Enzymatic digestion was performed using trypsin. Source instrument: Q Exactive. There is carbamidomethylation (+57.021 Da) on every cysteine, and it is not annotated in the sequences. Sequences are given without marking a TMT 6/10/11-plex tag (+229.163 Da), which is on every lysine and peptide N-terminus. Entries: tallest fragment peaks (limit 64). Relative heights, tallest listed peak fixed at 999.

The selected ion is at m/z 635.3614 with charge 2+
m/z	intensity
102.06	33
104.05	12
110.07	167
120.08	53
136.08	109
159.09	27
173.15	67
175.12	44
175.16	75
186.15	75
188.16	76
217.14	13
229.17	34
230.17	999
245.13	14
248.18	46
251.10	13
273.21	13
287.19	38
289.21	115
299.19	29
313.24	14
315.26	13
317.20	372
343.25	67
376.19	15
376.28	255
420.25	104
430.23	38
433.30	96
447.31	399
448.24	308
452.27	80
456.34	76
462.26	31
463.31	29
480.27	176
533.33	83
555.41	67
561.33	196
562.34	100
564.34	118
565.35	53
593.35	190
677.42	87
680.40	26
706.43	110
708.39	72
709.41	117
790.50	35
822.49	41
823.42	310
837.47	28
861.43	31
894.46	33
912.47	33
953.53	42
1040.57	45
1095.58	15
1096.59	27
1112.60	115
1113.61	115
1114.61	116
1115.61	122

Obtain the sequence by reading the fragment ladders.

Neutral precursor mass: 1268.708 Da, from m/z 635.3614 at charge 2+.

y series, C-terminal end first, starting from the mass of water plus a proton (19.018):
y1 376.28: +357.26 = K(+229.16)
y2 447.31: +71.03 = A
y3 562.34: +115.03 = D
y4 709.41: +147.07 = F
y5 822.49: +113.08 = L/I
y6 953.53: +131.04 = M
Intact peptide (MH+) less the final y ion: 316.19 = S with the terminal +229.16

b-ion series, N-terminus onward, starting at 1.007 (a proton):
b1 317.20: +316.19 = S with the terminal +229.16
b2 448.24: +131.04 = M
b3 561.33: +113.09 = L/I
b4 708.39: +147.06 = F
b5 823.42: +115.03 = D
b6 894.46: +71.04 = A
Last b ion to MH+ minus water: 357.24 = K(+229.16)

Calculated mass 1268.720 Da; matched peptide SMLFDAK. The ladders do not distinguish L from I.

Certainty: 0.99
Assignments: 104.05 -> imm M; 120.08 -> imm F; 217.14 -> int ML-28; 230.17 -> whole tag; 245.13 -> int ML; 289.21 -> a(1); 317.20 -> b(1); 376.19 -> int LFD; 376.28 -> y(1); 420.25 -> a(2); 430.23 -> b(2)-18; 447.31 -> y(2); 448.24 -> b(2); 533.33 -> a(3); 561.33 -> b(3); 562.34 -> y(3); 680.40 -> a(4); 708.39 -> b(4); 709.41 -> y(4); 822.49 -> y(5); 823.42 -> b(5); 894.46 -> b(6); 953.53 -> y(6)
Looks chimeric with: SYLIMGK (2+), giving 433.30 -> y(2); 480.27 -> b(2); 564.34 -> y(3); 593.35 -> b(3); 677.42 -> y(4); 706.43 -> b(4); 790.50 -> y(5); 837.47 -> b(5)